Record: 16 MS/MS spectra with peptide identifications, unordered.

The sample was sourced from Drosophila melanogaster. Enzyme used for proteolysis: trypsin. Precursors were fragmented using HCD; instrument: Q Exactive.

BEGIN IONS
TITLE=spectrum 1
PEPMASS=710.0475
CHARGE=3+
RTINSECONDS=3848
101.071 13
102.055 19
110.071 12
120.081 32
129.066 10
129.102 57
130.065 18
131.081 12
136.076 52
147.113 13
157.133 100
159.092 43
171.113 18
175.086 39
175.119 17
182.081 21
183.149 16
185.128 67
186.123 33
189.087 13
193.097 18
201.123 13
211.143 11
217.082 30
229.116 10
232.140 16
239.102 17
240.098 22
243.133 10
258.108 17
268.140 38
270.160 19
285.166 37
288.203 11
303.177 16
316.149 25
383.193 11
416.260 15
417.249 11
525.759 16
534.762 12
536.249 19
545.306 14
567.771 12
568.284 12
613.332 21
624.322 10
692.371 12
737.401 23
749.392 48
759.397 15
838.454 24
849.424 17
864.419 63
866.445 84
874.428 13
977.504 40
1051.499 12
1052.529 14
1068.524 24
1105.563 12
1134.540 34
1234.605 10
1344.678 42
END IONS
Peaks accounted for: 102.055 E immonium, 136.076 Y immonium, 157.133 a2, 175.119 y1, 185.128 b2, 288.203 y2, 316.149 SEV internal, 383.193 b4-H2O, 417.249 y3, 567.771 y9++, 624.322 y10++, 759.397 y6, 874.428 y7, 977.504 b18++, 1134.540 y9, 1344.678 y11
First choice: ALSEVVGKPLPYDNLDELR
Posterior probability: 99%
Other candidates: nothing close
Measured neutral mass: 2127.121 Da

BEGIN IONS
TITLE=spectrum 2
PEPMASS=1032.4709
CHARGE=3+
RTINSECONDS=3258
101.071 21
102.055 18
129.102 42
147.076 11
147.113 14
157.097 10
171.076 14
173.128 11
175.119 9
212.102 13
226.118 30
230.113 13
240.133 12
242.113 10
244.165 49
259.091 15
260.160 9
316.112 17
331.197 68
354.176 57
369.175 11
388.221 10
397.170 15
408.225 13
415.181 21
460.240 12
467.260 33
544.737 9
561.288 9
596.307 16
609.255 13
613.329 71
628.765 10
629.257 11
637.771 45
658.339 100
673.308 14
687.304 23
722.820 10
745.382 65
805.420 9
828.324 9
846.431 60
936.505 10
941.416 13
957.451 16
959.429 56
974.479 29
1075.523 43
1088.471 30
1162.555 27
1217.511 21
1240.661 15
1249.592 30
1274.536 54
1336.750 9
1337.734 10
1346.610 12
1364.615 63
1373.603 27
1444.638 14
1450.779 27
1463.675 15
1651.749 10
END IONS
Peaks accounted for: 101.071 Q immonium, 102.055 E immonium, 129.102 y1-H2O, 147.113 y1, 157.097 y3-H2O++, 212.102 TQ-H2O internal, 230.113 TQ internal, 240.133 b2-H2O, 244.165 y2, 259.091 EE internal, 316.112 EEG internal, 331.197 y3, 415.181 EEGV internal, 460.240 y4, 544.737 b9++, 561.288 y5, 609.255 b10++, 628.765 b11-H2O++, 629.257 b11-NH3++, 637.771 b11++, 658.339 y6, 687.304 b12++, 722.820 b13++, 828.324 b7-H2O, 941.416 b8-H2O, 957.451 y9-NH3, 959.429 b8, 974.479 y9, 1075.523 y10, 1088.471 b9, 1162.555 y11, 1217.511 b10, 1249.592 y12, 1274.536 b11, 1346.610 y13-H2O, 1364.615 y13, 1373.603 b12, 1444.638 b13, 1463.675 y14, 1651.749 y16
First choice: KEDNEETIEEGVASTVDSSTQTSPTESPK
Posterior probability: 99%
Other candidates: nothing close
Measured neutral mass: 3094.391 Da

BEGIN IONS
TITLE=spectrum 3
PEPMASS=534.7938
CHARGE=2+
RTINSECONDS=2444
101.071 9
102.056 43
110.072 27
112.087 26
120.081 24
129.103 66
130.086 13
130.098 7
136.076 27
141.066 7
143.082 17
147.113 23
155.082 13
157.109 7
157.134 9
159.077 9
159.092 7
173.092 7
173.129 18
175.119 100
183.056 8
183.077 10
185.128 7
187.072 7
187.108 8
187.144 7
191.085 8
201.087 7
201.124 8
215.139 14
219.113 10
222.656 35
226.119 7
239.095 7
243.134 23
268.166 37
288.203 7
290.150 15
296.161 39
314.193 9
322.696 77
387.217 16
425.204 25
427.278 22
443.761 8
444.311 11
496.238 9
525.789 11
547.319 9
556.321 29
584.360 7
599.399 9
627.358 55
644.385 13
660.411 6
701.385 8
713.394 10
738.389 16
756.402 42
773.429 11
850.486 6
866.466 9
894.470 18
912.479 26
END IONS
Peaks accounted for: 101.071 Q immonium, 102.056 E immonium, 112.087 R-NH3 immonium, 155.082 a2, 157.109 y1-H2O, 157.134 AI-CO internal, 173.092 EA-CO internal, 175.119 y1, 183.077 b2, 185.128 AI internal, 201.087 EA internal, 215.139 IE-CO internal, 243.134 IE internal, 268.166 a3, 296.161 b3, 314.193 y2-NH3, 322.696 y5++, 387.217 y6++, 425.204 b4, 427.278 y3-NH3, 443.761 y7++, 496.238 b5, 525.789 p-H2O++, 556.321 y4-NH3, 627.358 y5-NH3, 644.385 y5, 756.402 y6-NH3, 773.429 y6, 894.470 b8
First choice: [Gln->pyro-Glu]-QAIEAEIRR
Posterior probability: 99%
Other candidates: nothing close
Measured neutral mass: 1067.573 Da

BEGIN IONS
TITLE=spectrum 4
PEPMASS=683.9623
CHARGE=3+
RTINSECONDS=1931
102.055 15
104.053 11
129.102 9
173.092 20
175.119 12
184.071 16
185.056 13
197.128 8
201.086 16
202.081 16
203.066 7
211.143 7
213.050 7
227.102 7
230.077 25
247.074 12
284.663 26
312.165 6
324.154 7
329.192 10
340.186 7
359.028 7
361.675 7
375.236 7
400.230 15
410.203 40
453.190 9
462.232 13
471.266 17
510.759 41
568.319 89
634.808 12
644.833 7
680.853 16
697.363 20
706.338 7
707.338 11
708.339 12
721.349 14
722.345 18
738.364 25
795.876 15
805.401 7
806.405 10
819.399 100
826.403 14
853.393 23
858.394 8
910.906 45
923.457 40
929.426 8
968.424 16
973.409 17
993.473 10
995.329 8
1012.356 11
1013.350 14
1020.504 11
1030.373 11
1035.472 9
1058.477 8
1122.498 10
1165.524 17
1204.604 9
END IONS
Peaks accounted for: 102.055 E immonium, 175.119 y1, 202.081 a2, 213.050 b2-NH3, 227.102 PE internal, 230.077 b2, 284.663 y6++, 312.165 y3-NH3, 324.154 PPE internal, 329.192 y3, 400.230 y4, 462.232 y9++, 471.266 y5, 510.759 y10++, 568.319 y6, 680.853 y13++, 697.363 y7, 738.364 y14++, 795.876 y15++, 826.403 y8, 853.393 y16++, 910.906 y17++, 923.457 y9, 968.424 y18++, 1012.356 b9-H2O, 1013.350 b9-NH3, 1020.504 y10, 1030.373 b9, 1204.604 y12
First choice: NDDDDDRPSPPEEPAAGPR
Posterior probability: 99%
Other candidates: nothing close
Protein's organism: Drosophila melanogaster | Measured neutral mass: 2048.865 Da

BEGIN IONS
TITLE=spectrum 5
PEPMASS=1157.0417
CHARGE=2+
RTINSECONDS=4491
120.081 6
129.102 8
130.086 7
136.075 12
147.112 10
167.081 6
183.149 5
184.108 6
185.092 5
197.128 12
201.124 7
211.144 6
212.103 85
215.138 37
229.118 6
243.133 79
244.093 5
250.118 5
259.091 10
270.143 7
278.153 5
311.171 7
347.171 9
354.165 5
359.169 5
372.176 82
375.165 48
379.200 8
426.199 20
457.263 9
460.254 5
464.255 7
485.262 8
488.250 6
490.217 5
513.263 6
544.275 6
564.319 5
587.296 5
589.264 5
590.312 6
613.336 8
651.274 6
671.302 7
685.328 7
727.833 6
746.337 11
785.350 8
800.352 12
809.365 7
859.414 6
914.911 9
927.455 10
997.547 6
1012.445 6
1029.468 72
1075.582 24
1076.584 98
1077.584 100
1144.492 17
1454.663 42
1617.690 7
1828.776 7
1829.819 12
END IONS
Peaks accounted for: 120.081 F immonium, 129.102 y1-H2O, 130.086 y1-NH3, 136.075 Y immonium, 147.112 y1, 183.149 IP-CO internal, 184.108 PN-CO internal, 211.144 IP internal, 212.103 PN internal, 215.138 a2, 243.133 b2, 259.091 EE internal, 278.153 y2, 311.171 PNV internal, 354.165 b3-H2O, 359.169 PFN internal, 372.176 b3, 375.165 PNY internal, 379.200 y3, 426.199 PNVD internal, 457.263 a4, 485.262 b4, 488.250 IPNY internal, 651.274 PFNYE internal, 671.302 y5, 685.328 PNYPNV internal, 727.833 y12++, 785.350 y6, 800.352 y13-H2O++, 809.365 y13++, 859.414 b7, 914.911 y15++, 1012.445 y8-NH3, 1029.468 y8, 1144.492 y9, 1454.663 y12
First choice: LEEIPNYPNVDPFNYETMK
Posterior probability: 99%
Other candidates: nothing close
Protein's organism: Drosophila melanogaster | Measured neutral mass: 2312.069 Da

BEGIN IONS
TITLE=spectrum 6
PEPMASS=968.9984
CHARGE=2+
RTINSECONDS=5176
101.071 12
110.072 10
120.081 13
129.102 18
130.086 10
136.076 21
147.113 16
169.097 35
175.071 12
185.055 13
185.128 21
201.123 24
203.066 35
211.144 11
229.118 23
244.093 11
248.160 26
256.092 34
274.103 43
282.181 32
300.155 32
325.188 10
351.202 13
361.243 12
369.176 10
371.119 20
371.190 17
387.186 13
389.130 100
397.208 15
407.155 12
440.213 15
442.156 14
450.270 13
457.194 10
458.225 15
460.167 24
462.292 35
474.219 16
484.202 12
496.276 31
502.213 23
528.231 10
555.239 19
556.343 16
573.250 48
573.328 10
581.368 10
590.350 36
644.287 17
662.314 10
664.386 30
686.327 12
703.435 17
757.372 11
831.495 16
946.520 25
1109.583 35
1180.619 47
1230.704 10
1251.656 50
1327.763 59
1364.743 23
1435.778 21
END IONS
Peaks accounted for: 101.071 Q immonium, 129.102 y1-H2O, 130.086 y1-NH3, 136.076 Y immonium, 147.113 y1, 175.071 a2, 185.055 b2-H2O, 185.128 IA internal, 201.123 DI-CO internal, 203.066 b2, 229.118 DI internal, 244.093 DQ internal, 248.160 y2, 256.092 b3-H2O, 274.103 b3, 300.155 ADI internal, 361.243 y3, 371.119 b4-H2O, 371.190 ADIA internal, 387.186 SADI internal, 389.130 b4, 407.155 YDQ internal, 462.292 y4, 474.219 a5, 484.202 b5-H2O, 502.213 b5, 555.239 b6-H2O, 573.250 b6, 573.328 y5-NH3, 590.350 y5, 703.435 y6, 757.372 b8, 831.495 y7, 946.520 y8, 1109.583 y9, 1180.619 y10, 1251.656 y11, 1364.743 y12, 1435.778 y13
First choice: DSADIALAAYDQIQTLTK
Posterior probability: 99%
Other candidates: nothing close
Measured neutral mass: 1935.982 Da

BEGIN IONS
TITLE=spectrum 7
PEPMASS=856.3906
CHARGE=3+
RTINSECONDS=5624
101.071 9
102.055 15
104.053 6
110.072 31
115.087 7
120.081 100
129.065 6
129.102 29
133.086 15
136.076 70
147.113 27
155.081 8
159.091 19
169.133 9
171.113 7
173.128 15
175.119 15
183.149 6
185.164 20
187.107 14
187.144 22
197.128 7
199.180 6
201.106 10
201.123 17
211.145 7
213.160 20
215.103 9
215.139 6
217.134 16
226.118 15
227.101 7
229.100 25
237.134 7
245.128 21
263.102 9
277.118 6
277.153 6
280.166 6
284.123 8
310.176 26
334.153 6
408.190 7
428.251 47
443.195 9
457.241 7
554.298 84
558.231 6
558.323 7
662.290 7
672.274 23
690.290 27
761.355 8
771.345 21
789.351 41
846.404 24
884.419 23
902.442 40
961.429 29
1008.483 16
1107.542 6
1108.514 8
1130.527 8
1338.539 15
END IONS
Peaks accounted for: 102.055 a1, 104.053 M immonium, 110.072 H immonium, 120.081 F immonium, 129.102 y1-H2O, 136.076 Y immonium, 147.113 y1, 183.149 IP-CO internal, 185.164 VI-CO internal, 187.107 VD-CO internal, 201.106 PM-CO internal, 211.145 IP internal, 213.160 VI internal, 215.103 VD internal, 217.134 PF-CO internal, 227.101 EP internal, 229.100 PM internal, 237.134 HV internal, 245.128 PF internal, 263.102 DF internal, 277.118 b2, 310.176 y2, 408.190 PFY internal, 443.195 PMVD internal, 457.241 y3, 554.298 y4, 662.290 a5, 672.274 b5-H2O, 690.290 b5, 771.345 b6-H2O, 789.351 b6, 846.404 y6, 884.419 b7-H2O, 902.442 b7, 961.429 y7, 1108.514 y8, 1130.527 b9, 1338.539 y10
First choice: EFEFHVIPMVDDFDYEPFYK
Posterior probability: 99%
Other candidates: nothing close
Protein's organism: Drosophila melanogaster | Measured neutral mass: 2566.150 Da

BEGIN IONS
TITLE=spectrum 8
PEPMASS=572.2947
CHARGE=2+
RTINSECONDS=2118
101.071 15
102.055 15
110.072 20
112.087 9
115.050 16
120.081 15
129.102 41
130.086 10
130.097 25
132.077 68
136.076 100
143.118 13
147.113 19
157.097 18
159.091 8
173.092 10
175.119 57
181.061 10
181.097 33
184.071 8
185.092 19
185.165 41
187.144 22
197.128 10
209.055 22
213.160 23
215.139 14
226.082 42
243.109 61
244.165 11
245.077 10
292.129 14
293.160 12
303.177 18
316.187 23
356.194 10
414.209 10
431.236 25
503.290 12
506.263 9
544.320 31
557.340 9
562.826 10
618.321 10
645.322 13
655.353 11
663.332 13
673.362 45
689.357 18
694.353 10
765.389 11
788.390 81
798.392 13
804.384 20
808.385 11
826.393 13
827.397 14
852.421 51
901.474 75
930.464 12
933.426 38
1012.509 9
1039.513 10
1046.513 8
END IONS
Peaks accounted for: 101.071 Q immonium, 102.055 E immonium, 112.087 R-NH3 immonium, 175.119 y1, 226.082 b2-NH3, 243.109 b2, 303.177 y2, 356.194 b3, 414.209 y3-NH3, 431.236 y3, 506.263 y8-H2O++, 544.320 y4, 655.353 y5-H2O, 673.362 y5, 788.390 y6, 901.474 y7, 1012.509 y8-NH3
First choice: NQLDELQQR
Posterior probability: 90%
Other candidates: nothing close
Protein's organism: Drosophila melanogaster | Measured neutral mass: 1142.575 Da

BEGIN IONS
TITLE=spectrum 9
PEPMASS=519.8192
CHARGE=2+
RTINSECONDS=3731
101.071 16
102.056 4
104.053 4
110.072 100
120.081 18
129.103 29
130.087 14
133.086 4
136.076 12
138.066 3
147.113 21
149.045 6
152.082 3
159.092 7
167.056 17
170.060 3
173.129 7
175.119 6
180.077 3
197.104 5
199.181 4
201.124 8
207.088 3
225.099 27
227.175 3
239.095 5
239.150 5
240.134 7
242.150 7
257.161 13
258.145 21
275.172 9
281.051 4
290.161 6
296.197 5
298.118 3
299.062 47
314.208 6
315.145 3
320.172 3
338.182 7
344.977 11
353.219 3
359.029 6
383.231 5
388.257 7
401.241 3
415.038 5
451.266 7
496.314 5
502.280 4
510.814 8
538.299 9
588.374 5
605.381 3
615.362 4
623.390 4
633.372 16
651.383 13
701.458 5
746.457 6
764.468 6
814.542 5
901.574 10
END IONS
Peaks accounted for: 101.071 Q immonium, 110.072 H immonium, 129.103 y1-H2O, 130.087 y1-NH3, 147.113 y1, 173.129 SL-CO internal, 197.104 a2, 199.181 LL-CO internal, 201.124 SL internal, 207.088 b2-H2O, 225.099 b2, 227.175 LL internal, 242.150 LQ internal, 257.161 y2-H2O, 258.145 y2-NH3, 275.172 y2, 296.197 SLL-H2O internal, 314.208 SLL internal, 320.172 b3-H2O, 338.182 b3, 388.257 y3, 401.241 SLLS internal, 451.266 b4, 510.814 p-H2O++, 538.299 b5, 588.374 y5, 623.390 a6, 633.372 b6-H2O, 651.383 b6, 701.458 y6, 746.457 b7-H2O, 764.468 b7, 814.542 y7, 901.574 y8
First choice: HSLLSLLQK
Posterior probability: 99%
Other candidates: nothing close
Protein's organism: Drosophila melanogaster | Measured neutral mass: 1037.624 Da

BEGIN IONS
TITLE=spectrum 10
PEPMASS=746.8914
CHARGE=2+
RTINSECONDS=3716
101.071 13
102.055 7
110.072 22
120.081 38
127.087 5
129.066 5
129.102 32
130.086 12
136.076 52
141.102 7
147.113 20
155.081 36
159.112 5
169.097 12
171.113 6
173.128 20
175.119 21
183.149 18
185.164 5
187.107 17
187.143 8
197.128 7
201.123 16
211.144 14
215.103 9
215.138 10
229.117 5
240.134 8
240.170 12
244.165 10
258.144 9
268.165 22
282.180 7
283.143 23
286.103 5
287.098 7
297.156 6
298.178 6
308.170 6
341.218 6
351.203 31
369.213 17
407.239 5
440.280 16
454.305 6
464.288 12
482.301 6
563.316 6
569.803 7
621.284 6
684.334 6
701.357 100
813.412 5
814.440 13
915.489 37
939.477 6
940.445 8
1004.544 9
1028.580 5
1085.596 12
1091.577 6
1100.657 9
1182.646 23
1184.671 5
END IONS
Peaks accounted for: 102.055 E immonium, 120.081 F immonium, 136.076 Y immonium, 175.119 y1, 268.165 PGI internal, 283.143 a2, 369.213 PGIT internal, 482.301 PGITI internal, 684.334 y6-NH3, 701.357 y6, 814.440 y7, 915.489 y8, 1028.580 y9, 1085.596 y10, 1182.646 y11
First choice: FYPGITIPVSNER
Posterior probability: 99%
Other candidates: nothing close
Protein's organism: Drosophila melanogaster | Measured neutral mass: 1491.768 Da

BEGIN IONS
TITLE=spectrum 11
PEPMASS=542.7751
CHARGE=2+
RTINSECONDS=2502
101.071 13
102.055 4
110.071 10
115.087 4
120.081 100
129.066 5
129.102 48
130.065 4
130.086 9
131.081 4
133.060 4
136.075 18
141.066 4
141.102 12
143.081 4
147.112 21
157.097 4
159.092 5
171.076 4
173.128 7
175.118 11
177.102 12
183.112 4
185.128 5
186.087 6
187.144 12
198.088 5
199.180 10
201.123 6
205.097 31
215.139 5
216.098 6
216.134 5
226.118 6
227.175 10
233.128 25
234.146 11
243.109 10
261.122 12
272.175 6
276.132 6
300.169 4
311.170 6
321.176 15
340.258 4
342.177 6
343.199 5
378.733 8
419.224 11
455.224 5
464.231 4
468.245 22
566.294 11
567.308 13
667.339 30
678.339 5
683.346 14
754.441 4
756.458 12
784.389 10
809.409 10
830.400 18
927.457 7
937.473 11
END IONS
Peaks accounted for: 101.071 Q immonium, 120.081 F immonium, 129.102 y1-H2O, 130.086 y1-NH3, 147.112 y1, 177.102 a2, 205.097 b2, 216.134 y2-H2O, 234.146 y2, 243.109 GAN internal, 276.132 b3, 321.176 y3, 342.177 NQV internal, 468.245 y4, 567.308 y5, 678.339 y6-NH3, 809.409 y7, 937.473 y9
First choice: FGANQVFSSK
Posterior probability: 99%
Other candidates: nothing close
Protein's organism: Drosophila melanogaster | Measured neutral mass: 1083.536 Da

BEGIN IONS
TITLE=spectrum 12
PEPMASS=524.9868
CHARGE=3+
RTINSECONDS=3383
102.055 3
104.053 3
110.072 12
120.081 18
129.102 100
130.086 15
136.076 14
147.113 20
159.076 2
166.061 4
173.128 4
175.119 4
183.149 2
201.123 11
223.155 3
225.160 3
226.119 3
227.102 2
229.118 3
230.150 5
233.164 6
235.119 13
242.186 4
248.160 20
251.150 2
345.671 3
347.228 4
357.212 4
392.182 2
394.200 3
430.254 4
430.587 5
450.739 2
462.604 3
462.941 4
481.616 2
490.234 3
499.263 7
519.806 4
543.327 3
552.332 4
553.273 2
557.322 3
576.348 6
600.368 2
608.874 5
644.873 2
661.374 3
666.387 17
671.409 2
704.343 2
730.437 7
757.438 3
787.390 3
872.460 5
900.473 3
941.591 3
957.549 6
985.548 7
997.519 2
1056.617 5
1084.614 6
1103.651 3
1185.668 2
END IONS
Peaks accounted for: 129.102 y1-H2O, 130.086 y1-NH3, 136.076 Y immonium, 147.113 y1, 225.160 b2-NH3, 230.150 y2-H2O, 242.186 b2, 248.160 y2, 347.228 y3, 357.212 b3, 392.182 DLY internal, 543.327 y9-H2O++, 552.332 y9++, 557.322 b9++, 608.874 y10++, 666.387 y11++, 671.409 y6, 730.437 y12++, 1103.651 y9
First choice: LKDLYIRPNIVTK
Posterior probability: 99%
Other candidates: nothing close
Protein's organism: Drosophila melanogaster | Measured neutral mass: 1571.939 Da

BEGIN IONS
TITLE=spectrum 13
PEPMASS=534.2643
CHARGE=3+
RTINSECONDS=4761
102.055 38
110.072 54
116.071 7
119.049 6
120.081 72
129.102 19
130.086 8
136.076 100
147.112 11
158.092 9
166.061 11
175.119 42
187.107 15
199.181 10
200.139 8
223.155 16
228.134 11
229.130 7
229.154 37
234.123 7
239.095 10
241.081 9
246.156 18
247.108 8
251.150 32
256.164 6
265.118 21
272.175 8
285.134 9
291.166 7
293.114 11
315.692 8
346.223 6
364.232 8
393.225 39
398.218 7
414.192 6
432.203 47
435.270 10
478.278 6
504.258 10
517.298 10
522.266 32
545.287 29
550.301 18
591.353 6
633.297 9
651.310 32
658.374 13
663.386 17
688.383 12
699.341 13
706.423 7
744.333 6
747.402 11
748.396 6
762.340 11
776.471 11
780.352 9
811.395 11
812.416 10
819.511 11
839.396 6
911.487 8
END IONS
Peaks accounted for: 102.055 E immonium, 110.072 H immonium, 120.081 F immonium, 136.076 Y immonium, 158.092 y1-NH3, 175.119 y1, 223.155 HL-CO internal, 229.130 y2-NH3, 246.156 y2, 251.150 HL internal, 265.118 YE-CO internal, 285.134 FH internal, 293.114 YE internal, 364.232 HLI internal, 393.225 y3, 398.218 FHL internal, 414.192 b3-H2O, 432.203 b3, 504.258 y4-H2O, 522.266 y4, 545.287 b4, 633.297 y5-H2O, 651.310 y5, 658.374 b5, 762.340 y6-H2O, 780.352 y6
First choice: FFHLIYEEEFAR
Posterior probability: 99%
Other candidates: nothing close
Protein's organism: Drosophila melanogaster | Measured neutral mass: 1599.771 Da

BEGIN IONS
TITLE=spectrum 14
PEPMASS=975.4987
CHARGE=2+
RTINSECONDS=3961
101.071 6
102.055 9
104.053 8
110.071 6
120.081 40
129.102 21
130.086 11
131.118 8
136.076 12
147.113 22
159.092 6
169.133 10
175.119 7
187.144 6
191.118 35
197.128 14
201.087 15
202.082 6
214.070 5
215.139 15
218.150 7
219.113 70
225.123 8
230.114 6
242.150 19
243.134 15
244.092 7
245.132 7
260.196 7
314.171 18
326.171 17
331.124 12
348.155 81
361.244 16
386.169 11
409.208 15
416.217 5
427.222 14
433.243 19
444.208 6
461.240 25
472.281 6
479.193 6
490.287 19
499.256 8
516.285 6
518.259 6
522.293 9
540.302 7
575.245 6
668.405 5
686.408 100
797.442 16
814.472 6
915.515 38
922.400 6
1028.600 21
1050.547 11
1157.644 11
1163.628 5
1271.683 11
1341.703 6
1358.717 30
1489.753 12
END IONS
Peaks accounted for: 101.071 Q immonium, 102.055 E immonium, 104.053 M immonium, 120.081 F immonium, 129.102 y1-H2O, 130.086 y1-NH3, 147.113 y1, 169.133 PV-CO internal, 187.144 IT-CO internal, 191.118 a2, 197.128 PV internal, 201.087 AE internal, 202.082 SN internal, 215.139 IT internal, 219.113 b2, 225.123 EL-H2O internal, 230.114 TQ internal, 243.134 EL internal, 244.092 NE internal, 245.132 LM internal, 260.196 y2, 314.171 AEL internal, 326.171 PVE internal, 331.124 SNE internal, 348.155 b3, 361.244 y3, 427.222 PVET internal, 433.243 a4, 444.208 SNEI internal, 461.240 b4, 472.281 y4-H2O, 490.287 y4, 540.302 PVETI internal, 686.408 y6, 797.442 y7-NH3, 814.472 y7, 915.515 y8, 922.400 b8, 1028.600 y9, 1157.644 y10, 1271.683 y11, 1358.717 y12, 1489.753 y13
First choice: FAELMSNEITQPVETIK
Posterior probability: 99%
Other candidates: nothing close
Measured neutral mass: 1948.983 Da

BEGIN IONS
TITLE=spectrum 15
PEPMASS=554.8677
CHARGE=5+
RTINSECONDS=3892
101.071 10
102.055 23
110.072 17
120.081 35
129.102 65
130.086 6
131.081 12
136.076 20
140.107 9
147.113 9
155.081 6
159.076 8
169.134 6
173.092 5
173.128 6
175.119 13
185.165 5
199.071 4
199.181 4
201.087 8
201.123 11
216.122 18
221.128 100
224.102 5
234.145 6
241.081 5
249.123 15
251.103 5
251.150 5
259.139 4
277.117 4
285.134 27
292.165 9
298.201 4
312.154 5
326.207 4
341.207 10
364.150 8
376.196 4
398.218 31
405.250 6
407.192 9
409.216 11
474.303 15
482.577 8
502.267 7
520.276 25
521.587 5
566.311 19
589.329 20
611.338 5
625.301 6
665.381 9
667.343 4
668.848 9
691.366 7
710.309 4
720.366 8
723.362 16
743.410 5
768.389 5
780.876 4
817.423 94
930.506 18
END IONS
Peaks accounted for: 101.071 Q immonium, 102.055 E immonium, 110.072 H immonium, 120.081 F immonium, 129.102 y1-H2O, 130.086 y1-NH3, 147.113 y1, 234.145 y2, 285.134 b2, 312.154 DPV internal, 364.150 y3-NH3, 398.218 b3, 482.577 y12+++, 566.311 b5, 625.301 y10++, 665.381 b6, 691.366 y12-CH4SO++, 723.362 y12++, 780.876 y13++
First choice: FHIPAVESAEEDPVDKFHQNVM[Oxidation]SK
Posterior probability: 90%
Other candidates: nothing close
Protein's organism: Drosophila melanogaster | Measured neutral mass: 2769.302 Da

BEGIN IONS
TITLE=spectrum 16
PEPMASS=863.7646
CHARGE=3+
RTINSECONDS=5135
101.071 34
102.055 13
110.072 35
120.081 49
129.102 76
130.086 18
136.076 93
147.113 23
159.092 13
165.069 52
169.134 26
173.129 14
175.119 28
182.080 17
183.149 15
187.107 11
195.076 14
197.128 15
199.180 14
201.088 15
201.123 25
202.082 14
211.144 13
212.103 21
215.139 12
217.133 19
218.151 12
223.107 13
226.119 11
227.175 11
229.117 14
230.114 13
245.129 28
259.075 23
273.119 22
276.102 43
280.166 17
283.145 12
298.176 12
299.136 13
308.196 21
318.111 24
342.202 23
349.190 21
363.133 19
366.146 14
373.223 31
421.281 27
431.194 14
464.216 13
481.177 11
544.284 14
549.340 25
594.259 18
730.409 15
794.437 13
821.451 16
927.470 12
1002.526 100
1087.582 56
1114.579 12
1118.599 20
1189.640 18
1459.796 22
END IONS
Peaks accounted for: 101.071 Q immonium, 102.055 E immonium, 120.081 F immonium, 129.102 y1-H2O, 130.086 y1-NH3, 136.076 Y immonium, 147.113 y1, 201.123 y2-NH3, 212.103 b2-CH4SO, 218.151 y2, 226.119 GAP internal, 259.075 b2-NH3, 276.102 b2, 299.136 b3-CH4SO, 318.111 DMA internal, 342.202 LLD internal, 349.190 y3, 363.133 b3, 373.223 PFK internal, 431.194 LDMA internal, 464.216 y4, 730.409 y13++, 794.437 y15++, 1087.582 y10, 1459.796 y13
First choice: M[Oxidation]QSYAELYGAPFKPAQTLLDMAK
Posterior probability: 90%
Other candidates: nothing close
Protein's organism: Drosophila melanogaster | Measured neutral mass: 2588.272 Da